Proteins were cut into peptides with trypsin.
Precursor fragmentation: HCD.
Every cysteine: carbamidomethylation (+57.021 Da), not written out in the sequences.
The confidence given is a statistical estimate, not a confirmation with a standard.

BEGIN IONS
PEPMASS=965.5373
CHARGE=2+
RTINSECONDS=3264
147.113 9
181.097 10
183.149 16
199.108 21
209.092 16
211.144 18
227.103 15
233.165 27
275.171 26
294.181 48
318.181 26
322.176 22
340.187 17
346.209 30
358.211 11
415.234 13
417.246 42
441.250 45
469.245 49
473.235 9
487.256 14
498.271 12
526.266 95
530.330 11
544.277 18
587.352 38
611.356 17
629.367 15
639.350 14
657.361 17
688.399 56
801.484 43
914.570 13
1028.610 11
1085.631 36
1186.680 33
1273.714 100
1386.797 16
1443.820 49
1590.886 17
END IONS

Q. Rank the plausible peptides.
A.
- EPLFGISTGNIITGLAAGAK - 99%

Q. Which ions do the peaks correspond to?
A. y1+ 147.113 | y3+ 275.171 | y4+ 346.209 | y5+ 417.246 | y6+ 530.330 | y7+ 587.352 | y8+ 688.399 | y9+ 801.484 | y10+ 914.570 | y11+ 1028.610 | y12+ 1085.631 | y13+ 1186.680 | y14+ 1273.714 | y15+ 1386.797 | y16+ 1443.820 | y17+ 1590.886 | b2+ 227.103 | b3+ 340.187 | b4+ 487.256 | b5+ 544.277 | b6+ 657.361 | b2-H2O+ 209.092 | b3-H2O+ 322.176 | b4-H2O+ 469.245 | b5-H2O+ 526.266 | b6-H2O+ 639.350 | a2+ 199.108 | a6+ 629.367 | internal PL-CO 183.149 | internal PL 211.144 | internal LFG 318.181 | internal PLF 358.211 | internal PLFG 415.234